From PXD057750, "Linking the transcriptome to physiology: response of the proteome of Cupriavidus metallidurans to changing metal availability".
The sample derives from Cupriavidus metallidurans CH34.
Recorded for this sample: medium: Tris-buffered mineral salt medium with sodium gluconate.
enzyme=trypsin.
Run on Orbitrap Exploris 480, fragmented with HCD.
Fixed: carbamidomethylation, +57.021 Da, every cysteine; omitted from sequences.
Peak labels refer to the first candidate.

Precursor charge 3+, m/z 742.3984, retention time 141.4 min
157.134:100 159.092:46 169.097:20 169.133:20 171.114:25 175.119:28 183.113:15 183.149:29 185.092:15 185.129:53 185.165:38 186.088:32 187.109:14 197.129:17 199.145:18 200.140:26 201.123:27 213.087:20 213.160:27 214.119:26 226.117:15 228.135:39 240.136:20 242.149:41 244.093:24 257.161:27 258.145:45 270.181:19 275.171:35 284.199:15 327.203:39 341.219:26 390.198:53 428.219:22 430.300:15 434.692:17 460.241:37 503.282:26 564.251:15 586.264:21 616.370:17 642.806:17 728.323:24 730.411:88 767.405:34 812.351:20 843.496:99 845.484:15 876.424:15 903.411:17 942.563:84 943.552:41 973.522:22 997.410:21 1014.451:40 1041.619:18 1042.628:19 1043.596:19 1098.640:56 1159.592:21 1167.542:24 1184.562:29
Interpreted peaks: {"y2": 275.17, "y3": 390.20, "y4": 503.28, "y5": 616.37, "y6": 730.41, "y7": 843.50, "y8": 942.56, "y9": 1041.62, "y10": 1098.64, "b2": 185.13, "b3": 242.15, "b5": 428.22, "b8": 728.32, "b11": 1014.45, "b13": 1184.56, "y2-H2O": 257.16, "y2-NH3": 258.15, "b9-NH3": 812.35, "b11-NH3": 997.41, "b13-NH3": 1167.54, "a2": 157.13, "internal LG": 171.11, "internal VI-CO": 185.17, "internal GQ": 186.09, "internal VV": 199.15, "internal IN-CO": 200.14, "internal VI": 213.16, "internal IN": 228.14, "internal NE": 244.09, "internal LGV": 270.18, "internal VIN": 327.20, "internal INL": 341.22, "y9 isotope": 1042.63}
Suggested sequence: ALGADGNETGQLGVVINLLDQK [very strong]
Modifications: none
Monoisotopic mass: 2224.1699 Da
Precursor mass error: +1.5 ppm
Share of listed intensity explained: 66%
Backbone bonds with an ion: 14 of 21
Protein: Short chain dehydrogenase/reductase SDR, oxidoreductase protein (Rmet_0182, Q1LS08)
Protein positions: 135-156